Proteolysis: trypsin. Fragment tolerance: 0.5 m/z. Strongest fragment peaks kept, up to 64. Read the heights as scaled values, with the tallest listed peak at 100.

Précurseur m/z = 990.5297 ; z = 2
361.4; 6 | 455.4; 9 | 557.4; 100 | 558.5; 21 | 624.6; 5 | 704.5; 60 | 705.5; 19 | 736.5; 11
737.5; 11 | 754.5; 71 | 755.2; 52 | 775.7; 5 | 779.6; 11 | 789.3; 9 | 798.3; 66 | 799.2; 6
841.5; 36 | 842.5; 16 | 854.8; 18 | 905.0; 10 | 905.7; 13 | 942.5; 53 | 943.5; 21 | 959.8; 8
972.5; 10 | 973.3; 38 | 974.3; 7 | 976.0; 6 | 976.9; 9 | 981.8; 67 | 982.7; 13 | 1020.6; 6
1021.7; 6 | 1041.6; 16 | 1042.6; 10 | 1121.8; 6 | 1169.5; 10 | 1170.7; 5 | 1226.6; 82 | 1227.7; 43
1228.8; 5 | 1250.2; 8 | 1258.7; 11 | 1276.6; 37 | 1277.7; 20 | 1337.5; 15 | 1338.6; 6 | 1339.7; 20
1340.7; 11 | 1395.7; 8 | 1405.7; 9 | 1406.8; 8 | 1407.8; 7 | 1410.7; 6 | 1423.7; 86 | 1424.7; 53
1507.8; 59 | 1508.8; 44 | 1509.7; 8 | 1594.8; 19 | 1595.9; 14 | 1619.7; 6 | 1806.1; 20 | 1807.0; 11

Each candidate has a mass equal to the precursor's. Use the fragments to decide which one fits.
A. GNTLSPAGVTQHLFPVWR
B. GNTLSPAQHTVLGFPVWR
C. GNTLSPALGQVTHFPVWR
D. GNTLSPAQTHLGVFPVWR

GNTLSPALGQVTHFPVWR, labeled C. b and y ions matched: 16 for A, 17 for B, 20 for C and 17 for D.

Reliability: 0.99
Annotation:
| m/z | ion |
|---|---|
| 361.4 | y2 |
| 455.4 | b5-H2O |
| 557.4 | y4 |
| 558.5 | y4 isotope |
| 704.5 | y5 |
| 705.5 | y5 isotope |
| 736.5 | b8-H2O |
| 737.5 | b8-NH3 |
| 754.5 | b8 or y13²⁺ |
| 798.3 | y14²⁺ |
| 841.5 | y6 |
| 842.5 | y6 isotope |
| 854.8 | y15²⁺ |
| 905.0 | y16²⁺ |
| 942.5 | y7 |
| 943.5 | y7 isotope |
| 981.8 | parent-H2O²⁺ |
| 1020.6 | b11-H2O |
| 1021.7 | b11-NH3 |
| 1041.6 | y8 |
| 1042.6 | y8 isotope |
| 1121.8 | b12-H2O |
| 1169.5 | y9 |
| 1226.6 | y10 |
| 1227.7 | y10 isotope |
| 1258.7 | b13-H2O |
| 1276.6 | b13 |
| 1277.7 | b13 isotope |
| 1339.7 | y11 |
| 1340.7 | y11 isotope |
| 1395.7 | a14 |
| 1405.7 | b14-H2O |
| 1410.7 | y12 |
| 1423.7 | b14 |
| 1424.7 | b14 isotope |
| 1507.8 | y13 |
| 1508.8 | y13 isotope |
| 1594.8 | y14 |
| 1595.9 | y14 isotope |
| 1619.7 | b16 |
| 1806.1 | b17 |
| 1807.0 | b17 isotope |